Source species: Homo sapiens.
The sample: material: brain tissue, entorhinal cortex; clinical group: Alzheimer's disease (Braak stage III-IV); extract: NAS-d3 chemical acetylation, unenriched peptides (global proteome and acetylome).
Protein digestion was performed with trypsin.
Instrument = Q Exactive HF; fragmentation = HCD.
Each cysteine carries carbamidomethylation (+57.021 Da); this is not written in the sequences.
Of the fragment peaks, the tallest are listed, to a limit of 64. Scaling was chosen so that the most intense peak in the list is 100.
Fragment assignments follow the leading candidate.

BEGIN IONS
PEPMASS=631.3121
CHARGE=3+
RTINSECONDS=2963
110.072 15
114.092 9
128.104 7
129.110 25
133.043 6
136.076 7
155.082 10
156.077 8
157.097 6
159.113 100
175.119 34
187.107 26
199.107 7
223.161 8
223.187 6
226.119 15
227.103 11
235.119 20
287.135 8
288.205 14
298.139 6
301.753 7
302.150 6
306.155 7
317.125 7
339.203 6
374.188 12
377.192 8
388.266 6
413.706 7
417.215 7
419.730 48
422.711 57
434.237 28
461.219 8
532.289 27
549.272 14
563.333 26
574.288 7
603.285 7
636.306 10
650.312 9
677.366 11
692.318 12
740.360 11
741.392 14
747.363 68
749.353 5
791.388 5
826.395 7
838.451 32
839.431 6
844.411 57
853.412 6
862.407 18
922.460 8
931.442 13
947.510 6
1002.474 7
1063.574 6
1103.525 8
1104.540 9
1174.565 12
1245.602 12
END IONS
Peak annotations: 175.119 -> y1 | 434.237 -> y4 | 549.272 -> y5 | 650.312 -> y6 | 747.363 -> y7 | 374.188 -> y7^2+ | 844.411 -> y8 | 422.711 -> y8^2+ | 931.442 -> y9 | 1002.474 -> y10 | 1103.525 -> y11 | 1174.565 -> y12 | 1245.602 -> y13 | 740.360 -> y15^2+ | 853.412 -> y17^2+ | 187.107 -> b2 | 417.215 -> y4-NH3 | 826.395 -> y8-H2O | 413.706 -> y8-H2O^2+ | 749.353 -> b16-H2O^2+ | 159.113 -> a2 | 199.107 -> int(PT) | 227.103 -> int(PE) | 235.119 -> int(PH) | 306.155 -> int(PHA) | 377.192 -> int(PHAA) | 603.285 -> int(PEPHAA) | 110.072 -> H immonium
Possible peptides:
1. SVPEPHAATASPPTDGTTR [very strong, 99%]
Chemical formula: C79H126N24O30
Bonds covered: 13 of 18
From protein: Microtubule-associated protein 1A (MAP1A, P78559)
Residues: 1254-1272
Species: Homo sapiens
Precursor neutral mass: 1890.914 Da
Peptide ends: one end was not made by the enzyme
Residues whose order the peaks leave open: S1-V2, P3-E4, P5-H6, G16-T18